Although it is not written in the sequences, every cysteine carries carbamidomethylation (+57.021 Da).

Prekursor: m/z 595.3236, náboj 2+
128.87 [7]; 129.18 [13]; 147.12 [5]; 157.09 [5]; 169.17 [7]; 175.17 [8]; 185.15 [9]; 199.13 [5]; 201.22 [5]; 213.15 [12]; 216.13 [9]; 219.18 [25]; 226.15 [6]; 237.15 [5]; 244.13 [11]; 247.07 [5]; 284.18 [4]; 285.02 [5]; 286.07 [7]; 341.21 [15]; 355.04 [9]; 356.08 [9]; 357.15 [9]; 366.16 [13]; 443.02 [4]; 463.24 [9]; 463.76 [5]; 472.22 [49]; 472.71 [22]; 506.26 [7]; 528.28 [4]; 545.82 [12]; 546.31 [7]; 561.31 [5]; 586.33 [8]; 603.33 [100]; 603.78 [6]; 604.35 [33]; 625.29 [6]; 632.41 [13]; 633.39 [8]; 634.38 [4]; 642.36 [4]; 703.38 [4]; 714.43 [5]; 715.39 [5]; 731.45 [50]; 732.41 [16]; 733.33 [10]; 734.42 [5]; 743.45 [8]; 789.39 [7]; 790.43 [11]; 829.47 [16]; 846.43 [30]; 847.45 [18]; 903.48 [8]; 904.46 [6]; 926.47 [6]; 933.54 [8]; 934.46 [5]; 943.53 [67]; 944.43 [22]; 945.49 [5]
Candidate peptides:
#1 VFPDKPVTMR | 99%
PTMs: none
Chemical formula: C54H88N14O14S
Explained intensity: 55%
Bond coverage: 7 of 9
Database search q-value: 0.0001
Source protein: Large ribosomal subunit protein uL16 (rplP, Q110B4)
Protein positions: 68-77
Residues the ladder does not order: V7-M9
Marked peaks:
128.87 [7] ?; 129.18 [13] ?; 147.12 [5] ?; 157.09 [5] y1-H2O; 169.17 [7] ?; 175.17 [8] y1; 185.15 [9] ?; 199.13 [5] ?; 201.22 [5] ?; 213.15 [12] ?; 216.13 [9] ?; 219.18 [25] a2; 226.15 [6] ?; 237.15 [5] ?; 244.13 [11] ?; 247.07 [5] b2; 284.18 [4] ?; 285.02 [5] ?; 286.07 [7] ?; 341.21 [15] ?; 355.04 [9] ?; 356.08 [9] ?; 357.15 [9] ?; 366.16 [13] y6 2+; 443.02 [4] ?; 463.24 [9] ?; 463.76 [5] ?; 472.22 [49] y8 2+; 472.71 [22] ?; 506.26 [7] y4; 528.28 [4] ?; 545.82 [12] y9 2+; 546.31 [7] ?; 561.31 [5] ?; 586.33 [8] ?; 603.33 [100] y5; 603.78 [6] ?; 604.35 [33] ?; 625.29 [6] ?; 632.41 [13] ?; 633.39 [8] ?; 634.38 [4] ?; 642.36 [4] ?; 703.38 [4] ?; 714.43 [5] y6-NH3; 715.39 [5] ?; 731.45 [50] y6; 732.41 [16] y6 M+1; 733.33 [10] ?; 734.42 [5] ?; 743.45 [8] ?; 789.39 [7] ?; 790.43 [11] ?; 829.47 [16] y7-NH3; 846.43 [30] y7; 847.45 [18] y7 M+1; 903.48 [8] ?; 904.46 [6] ?; 926.47 [6] y8-NH3; 933.54 [8] ?; 934.46 [5] ?; 943.53 [67] y8; 944.43 [22] y8 M+1; 945.49 [5] ?

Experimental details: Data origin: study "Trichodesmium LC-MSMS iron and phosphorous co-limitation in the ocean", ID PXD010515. Sampled organism(s): Trichodesmium erythraeum IMS101. Recorded for this sample: strain: IMS101. The enzyme used for digestion was trypsin. Analysis was carried out on Orbitrap Fusion. The fragment scans are low resolution (about ±0.5 m/z).